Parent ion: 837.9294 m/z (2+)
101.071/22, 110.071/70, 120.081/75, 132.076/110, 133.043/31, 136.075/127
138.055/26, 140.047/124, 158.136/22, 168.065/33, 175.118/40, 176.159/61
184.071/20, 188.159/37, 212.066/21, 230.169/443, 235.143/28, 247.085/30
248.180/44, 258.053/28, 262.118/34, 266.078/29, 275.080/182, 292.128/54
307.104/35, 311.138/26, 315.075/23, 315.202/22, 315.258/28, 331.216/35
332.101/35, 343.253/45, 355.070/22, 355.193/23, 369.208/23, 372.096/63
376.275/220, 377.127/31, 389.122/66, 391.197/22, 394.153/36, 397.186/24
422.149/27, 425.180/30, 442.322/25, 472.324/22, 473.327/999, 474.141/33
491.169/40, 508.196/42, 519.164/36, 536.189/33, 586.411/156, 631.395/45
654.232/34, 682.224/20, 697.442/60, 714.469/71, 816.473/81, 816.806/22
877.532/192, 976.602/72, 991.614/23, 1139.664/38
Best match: NC(cam)GGFYVYQLPK(tmt), probability 99%
PTMs: carbamidomethylation on C2 and a TMT 6/10/11-plex tag on K12 | Chemical formula: C75[13C]4H116N17[15N]O20S | Monoisotopic mass: 1673.8439 Da | Mass error: +0.2 ppm | Explained intensity: 71% | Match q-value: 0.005 | Precursor neutral mass: 1673.844 Da | Residues whose order the peaks leave open: N1-C2
Marked peaks:
101.071/22 <Q immonium>, 110.071/70 <none>, 120.081/75 <F immonium>, 132.076/110 <none>, 133.043/31 <C(cam) immonium>, 136.075/127 <Y immonium>
138.055/26 <none>, 140.047/124 <none>, 158.136/22 <none>, 168.065/33 <none>, 175.118/40 <none>, 176.159/61 <none>
184.071/20 <none>, 188.159/37 <none>, 212.066/21 <none>, 230.169/443 <whole tag>, 235.143/28 <none>, 247.085/30 <a2>
248.180/44 <none>, 258.053/28 <b2-NH3>, 262.118/34 <int. GGF>, 266.078/29 <none>, 275.080/182 <b2>, 292.128/54 <int. YQ>
307.104/35 <none>, 311.138/26 <int. FY>, 315.075/23 <b3-NH3>, 315.202/22 <none>, 315.258/28 <none>, 331.216/35 <none>
332.101/35 <b3>, 343.253/45 <none>, 355.070/22 <none>, 355.193/23 <none>, 369.208/23 <none>, 372.096/63 <b4-NH3>
376.275/220 <y1>, 377.127/31 <none>, 389.122/66 <b4>, 391.197/22 <int. VYQ>, 394.153/36 <none>, 397.186/24 <none>
422.149/27 <int. C(cam)GGF>, 425.180/30 <int. GGFY>, 442.322/25 <none>, 472.324/22 <none>, 473.327/999 <y2>, 474.141/33 <none>
491.169/40 <none>, 508.196/42 <a5>, 519.164/36 <b5-NH3>, 536.189/33 <b5>, 586.411/156 <y3>, 631.395/45 <none>
654.232/34 <none>, 682.224/20 <b6-NH3>, 697.442/60 <y4-NH3>, 714.469/71 <y4>, 816.473/81 <none>, 816.806/22 <none>
877.532/192 <y5>, 976.602/72 <y6>, 991.614/23 <none>, 1139.664/38 <y7>

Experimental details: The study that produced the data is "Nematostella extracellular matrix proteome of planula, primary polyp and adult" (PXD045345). Material from Nematostella vectensis was analysed. Sample conditions: material: decellularized mesoglea (extracellular matrix). Digest: trypsin. MS instrument: Q Exactive.